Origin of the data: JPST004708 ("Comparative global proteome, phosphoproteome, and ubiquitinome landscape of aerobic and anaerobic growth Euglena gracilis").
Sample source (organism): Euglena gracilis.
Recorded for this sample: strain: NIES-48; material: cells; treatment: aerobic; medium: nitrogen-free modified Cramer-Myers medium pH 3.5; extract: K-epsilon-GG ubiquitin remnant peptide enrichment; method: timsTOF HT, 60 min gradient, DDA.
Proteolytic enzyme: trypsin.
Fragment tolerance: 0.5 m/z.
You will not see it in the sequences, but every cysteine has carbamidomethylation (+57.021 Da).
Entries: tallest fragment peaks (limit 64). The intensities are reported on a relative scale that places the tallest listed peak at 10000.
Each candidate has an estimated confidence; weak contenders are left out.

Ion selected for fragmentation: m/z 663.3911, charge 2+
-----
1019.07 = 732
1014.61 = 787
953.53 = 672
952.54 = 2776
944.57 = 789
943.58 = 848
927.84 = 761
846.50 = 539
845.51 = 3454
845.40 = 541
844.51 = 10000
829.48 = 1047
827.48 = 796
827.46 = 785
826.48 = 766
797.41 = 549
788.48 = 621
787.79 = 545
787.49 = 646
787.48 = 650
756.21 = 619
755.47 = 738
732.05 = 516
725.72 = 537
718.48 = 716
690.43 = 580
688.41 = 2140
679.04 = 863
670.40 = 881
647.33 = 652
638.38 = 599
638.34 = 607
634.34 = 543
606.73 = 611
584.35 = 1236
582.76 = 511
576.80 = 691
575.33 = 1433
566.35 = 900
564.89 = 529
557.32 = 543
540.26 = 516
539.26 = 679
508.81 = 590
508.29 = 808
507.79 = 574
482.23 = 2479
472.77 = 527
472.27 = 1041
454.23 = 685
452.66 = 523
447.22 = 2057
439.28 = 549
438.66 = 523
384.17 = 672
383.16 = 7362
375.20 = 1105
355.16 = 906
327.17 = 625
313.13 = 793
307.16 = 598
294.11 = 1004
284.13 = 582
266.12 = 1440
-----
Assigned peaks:
  447.22 y4+
  575.33 y5+ +K
  688.41 y6+ +I
  787.48 y7+ +V
  844.51 y8+ +G
  943.58 y9+ +V
  472.27 y9++
  1014.61 y10+ +A
  508.29 y10++
  383.16 b4+
  482.23 b5+ +V
  539.26 b6+ +G
  638.34 b7+ +V
  670.40 y6-H2O+
  826.48 y8-H2O+
  827.48 y8-NH3+
  294.11 b3-H2O+
  284.13 a3+
  355.16 a4+
  454.23 a5+
  384.17 b4+ isotope
  845.40 y8+ isotope
Match: [Gln->pyro-Glu]-QTVAVGVIKSVNK, confident
Modified residues: cyclisation to pyroglutamate on the N-terminus
Chemical formula: C59H104N16O18
Calculated monoisotopic mass: 1324.7715 Da
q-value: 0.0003